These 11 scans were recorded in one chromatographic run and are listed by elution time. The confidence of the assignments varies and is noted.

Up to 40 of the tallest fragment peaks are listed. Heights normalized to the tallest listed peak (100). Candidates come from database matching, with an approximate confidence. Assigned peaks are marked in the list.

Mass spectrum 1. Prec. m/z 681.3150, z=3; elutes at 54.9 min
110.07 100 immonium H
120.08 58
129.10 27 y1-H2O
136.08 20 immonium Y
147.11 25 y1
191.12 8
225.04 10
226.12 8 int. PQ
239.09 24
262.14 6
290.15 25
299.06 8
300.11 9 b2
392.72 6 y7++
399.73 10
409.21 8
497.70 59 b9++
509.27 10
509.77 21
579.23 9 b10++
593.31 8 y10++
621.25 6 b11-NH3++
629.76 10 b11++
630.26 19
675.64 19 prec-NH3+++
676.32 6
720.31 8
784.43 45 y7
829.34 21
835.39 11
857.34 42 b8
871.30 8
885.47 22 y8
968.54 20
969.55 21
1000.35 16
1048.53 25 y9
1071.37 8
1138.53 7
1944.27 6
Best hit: C[Pyro-carbamidomethyl]RPC[Carbamidomethyl]GSGVHYTPQQNGLK
How sure: 40%
Close rivals: n/a
Precursor neutral mass: 2040.923 Da

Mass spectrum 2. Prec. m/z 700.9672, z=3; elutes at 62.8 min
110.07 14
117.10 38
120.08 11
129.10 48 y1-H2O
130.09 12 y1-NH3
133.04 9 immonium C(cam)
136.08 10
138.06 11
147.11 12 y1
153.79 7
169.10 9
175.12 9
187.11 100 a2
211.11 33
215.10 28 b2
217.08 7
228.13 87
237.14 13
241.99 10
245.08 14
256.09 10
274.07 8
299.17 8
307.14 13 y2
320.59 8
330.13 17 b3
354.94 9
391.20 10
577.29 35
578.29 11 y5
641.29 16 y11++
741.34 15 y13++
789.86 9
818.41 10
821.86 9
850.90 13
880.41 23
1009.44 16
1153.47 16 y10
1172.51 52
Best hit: DVDEC[Carbamidomethyl]SLKPNM[Oxidation]C[Carbamidomethyl]GTAVC[Carbamidomethyl]K at M+1
How sure: 85%
Close rivals: n/a
Chemical formula: C82H138N24O32S4
Precursor neutral mass: 2099.880 Da (M+1 peak)
Order taken from the database: D1-V2, E4-C5, S6-L7, P9-G13, T14-V16

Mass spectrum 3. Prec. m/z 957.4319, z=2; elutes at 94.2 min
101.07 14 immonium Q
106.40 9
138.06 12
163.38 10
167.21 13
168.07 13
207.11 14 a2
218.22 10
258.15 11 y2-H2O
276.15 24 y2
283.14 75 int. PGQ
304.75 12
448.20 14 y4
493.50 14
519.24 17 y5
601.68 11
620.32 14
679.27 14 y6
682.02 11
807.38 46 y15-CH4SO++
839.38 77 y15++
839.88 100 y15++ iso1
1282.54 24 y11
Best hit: AYPGQITQNM[Oxidation]LC[Carbamidomethyl]AGDEK at M+2
How sure: 85%
Close rivals: n/a
Chemical formula: C79H126N22O29S2
Precursor neutral mass: 1912.849 Da (M+2 peak)
Order taken from the database: A1-Y2, P3-I6, T7-L11, G14-D15, E16-K17

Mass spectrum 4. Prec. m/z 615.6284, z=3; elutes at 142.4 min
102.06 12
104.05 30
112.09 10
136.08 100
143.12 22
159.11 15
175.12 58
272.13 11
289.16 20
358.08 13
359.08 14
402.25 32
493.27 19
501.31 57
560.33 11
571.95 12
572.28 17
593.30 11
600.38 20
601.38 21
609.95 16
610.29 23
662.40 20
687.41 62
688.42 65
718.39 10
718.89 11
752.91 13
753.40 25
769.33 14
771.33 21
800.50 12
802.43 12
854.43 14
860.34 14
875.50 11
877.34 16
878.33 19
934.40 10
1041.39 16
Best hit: no peptide assigned
Precursor neutral mass: 1843.863 Da

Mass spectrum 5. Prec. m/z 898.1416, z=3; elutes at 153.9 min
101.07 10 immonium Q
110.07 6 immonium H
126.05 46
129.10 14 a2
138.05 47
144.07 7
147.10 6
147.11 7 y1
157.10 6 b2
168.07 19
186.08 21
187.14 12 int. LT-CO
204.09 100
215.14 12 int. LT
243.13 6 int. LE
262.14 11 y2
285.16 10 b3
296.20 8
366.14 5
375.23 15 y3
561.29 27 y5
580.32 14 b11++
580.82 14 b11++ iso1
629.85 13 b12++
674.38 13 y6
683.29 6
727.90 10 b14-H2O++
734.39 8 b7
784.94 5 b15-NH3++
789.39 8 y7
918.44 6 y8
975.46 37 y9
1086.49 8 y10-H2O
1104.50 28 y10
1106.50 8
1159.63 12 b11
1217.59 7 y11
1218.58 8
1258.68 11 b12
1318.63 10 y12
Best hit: GVQIQAHPSQLVLTLEGEDIGELDK at M+3
How sure: 99%
Close rivals: n/a
Chemical formula: C117H193N31O41
Precursor neutral mass: 2691.403 Da (M+3 peak)
Order taken from the database: G1-V2, I4-H7, P8-L11, G21-E22

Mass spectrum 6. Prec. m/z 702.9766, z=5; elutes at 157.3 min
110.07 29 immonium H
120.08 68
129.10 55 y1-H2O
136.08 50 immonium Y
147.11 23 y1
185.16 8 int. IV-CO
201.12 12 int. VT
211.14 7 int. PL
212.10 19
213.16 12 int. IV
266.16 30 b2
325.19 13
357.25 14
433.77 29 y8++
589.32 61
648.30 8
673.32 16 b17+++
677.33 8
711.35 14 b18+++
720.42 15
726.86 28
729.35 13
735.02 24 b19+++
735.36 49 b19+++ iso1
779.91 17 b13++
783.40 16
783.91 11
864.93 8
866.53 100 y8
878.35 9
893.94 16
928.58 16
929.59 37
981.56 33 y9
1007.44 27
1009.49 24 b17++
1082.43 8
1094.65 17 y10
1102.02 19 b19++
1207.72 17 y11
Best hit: HKPWLEPTYHGIVTENDNAVLLDPPLIALDK at M+2
How sure: 90%
Close rivals: n/a
Chemical formula: C162H250N40O47
Precursor neutral mass: 3509.847 Da (M+2 peak)
Order taken from the database: H1-K2, P3-V13, T14-D17, P24-D30

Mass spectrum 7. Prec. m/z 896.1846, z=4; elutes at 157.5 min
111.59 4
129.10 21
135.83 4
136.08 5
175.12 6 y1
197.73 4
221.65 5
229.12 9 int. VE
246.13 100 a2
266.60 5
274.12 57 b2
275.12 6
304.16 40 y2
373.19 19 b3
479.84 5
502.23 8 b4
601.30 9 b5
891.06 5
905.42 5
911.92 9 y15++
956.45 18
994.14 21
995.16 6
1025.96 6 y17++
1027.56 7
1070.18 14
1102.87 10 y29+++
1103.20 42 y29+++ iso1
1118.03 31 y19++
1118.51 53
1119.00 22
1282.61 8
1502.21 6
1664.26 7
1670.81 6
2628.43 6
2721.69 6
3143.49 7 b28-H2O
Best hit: C[Carbamidomethyl]IVEVISDTLSKPSPMPVSQEC[Carbamidomethyl]FETLRGDER at M+2
How sure: 90%
Close rivals: n/a
Chemical formula: C151H247N41O53S3
Precursor neutral mass: 3580.709 Da (M+2 peak)
Order taken from the database: C1-I2, I6-K12, P13-S14, P15-M16, P17-D29

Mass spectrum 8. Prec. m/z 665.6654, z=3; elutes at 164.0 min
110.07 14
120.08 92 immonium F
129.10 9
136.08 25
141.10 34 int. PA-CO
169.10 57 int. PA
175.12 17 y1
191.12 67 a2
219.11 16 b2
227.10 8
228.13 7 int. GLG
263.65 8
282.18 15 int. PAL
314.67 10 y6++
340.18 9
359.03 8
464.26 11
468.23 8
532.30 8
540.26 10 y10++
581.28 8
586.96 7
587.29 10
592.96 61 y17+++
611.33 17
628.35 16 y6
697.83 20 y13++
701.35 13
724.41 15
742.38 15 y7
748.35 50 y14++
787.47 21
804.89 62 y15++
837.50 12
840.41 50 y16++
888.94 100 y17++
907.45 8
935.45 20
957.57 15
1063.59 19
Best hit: AFPALTSLDLSDNPGLGER with a sodium ion in place of a proton (+21.982 Da) (unlocalised)
How sure: 90%
Close rivals: n/a
Precursor neutral mass: 1993.974 Da

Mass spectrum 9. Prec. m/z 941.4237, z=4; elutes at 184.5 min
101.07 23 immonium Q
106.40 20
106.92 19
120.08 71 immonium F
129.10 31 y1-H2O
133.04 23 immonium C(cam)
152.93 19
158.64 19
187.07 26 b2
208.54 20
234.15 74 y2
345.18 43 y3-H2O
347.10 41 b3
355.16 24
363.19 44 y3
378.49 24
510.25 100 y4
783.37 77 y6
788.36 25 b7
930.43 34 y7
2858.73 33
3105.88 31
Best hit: ADC[Carbamidomethyl]VQTLLLDQQRM[Oxidation]FGSSVTDC[Carbamidomethyl]SSN[Deamidated]FC[Carbamidomethyl]LFESK at M+2
How sure: 40%
Close rivals: ADC[Carbamidomethyl]VQTLLLDQQRM[Oxidation]FGSSVTDC[Carbamidomethyl]SSNFC[Carbamidomethyl]LFESK at M+3, probability 35%; ADC[Carbamidomethyl]VQTLLLDQQ[Deamidated]RM[Oxidation]FGSSVTDC[Carbamidomethyl]SSNFC[Carbamidomethyl]LFESK at M+2, probability 10%; ADC[Carbamidomethyl]VQTLLLDQ[Deamidated]QRM[Oxidation]FGSSVTDC[Carbamidomethyl]SSNFC[Carbamidomethyl]LFESK at M+2, probability 10%
The 1 Da shift has two readings: isotope or deamidation.
Precursor neutral mass: 3761.666 Da (M+2 peak)

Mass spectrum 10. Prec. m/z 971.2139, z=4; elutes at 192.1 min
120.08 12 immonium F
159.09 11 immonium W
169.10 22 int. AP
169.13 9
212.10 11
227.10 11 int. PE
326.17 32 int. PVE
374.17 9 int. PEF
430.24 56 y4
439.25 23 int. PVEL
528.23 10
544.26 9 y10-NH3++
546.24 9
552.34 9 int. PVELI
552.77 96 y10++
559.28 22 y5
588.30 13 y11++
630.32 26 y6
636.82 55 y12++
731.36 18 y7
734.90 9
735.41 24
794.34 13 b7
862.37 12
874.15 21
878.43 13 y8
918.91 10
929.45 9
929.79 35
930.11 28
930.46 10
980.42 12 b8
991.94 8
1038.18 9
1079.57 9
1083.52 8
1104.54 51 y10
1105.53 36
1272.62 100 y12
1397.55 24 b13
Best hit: LHDNENAWSGDSAPVELILSDETLPAPEFTAEPASR at M+3
How sure: 90%
Close rivals: n/a
Chemical formula: C169H256N44O61
Precursor neutral mass: 3880.826 Da (M+3 peak)
Order taken from the database: L1-A7, S9-A13, P14-L24, P27-E28, P33-R36

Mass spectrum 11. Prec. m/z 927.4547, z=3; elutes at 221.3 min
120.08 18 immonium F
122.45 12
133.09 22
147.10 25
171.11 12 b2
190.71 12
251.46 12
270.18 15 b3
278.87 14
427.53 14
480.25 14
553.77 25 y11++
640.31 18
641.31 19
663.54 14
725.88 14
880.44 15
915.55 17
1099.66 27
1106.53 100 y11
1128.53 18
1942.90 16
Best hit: VAVPEFVWLAAC[Carbamidomethyl]C[Carbamidomethyl]AVPGGGWAMGFVK at M+1
How sure: 60%
Close rivals: n/a
Precursor neutral mass: 2779.342 Da (M+1 peak)

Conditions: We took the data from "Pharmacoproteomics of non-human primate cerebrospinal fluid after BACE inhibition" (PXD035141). Biological source: Macaca mulatta. Recorded for this sample: material: cerebrospinal fluid. Proteolysis: trypsin. Acquired on Q Exactive with HCD.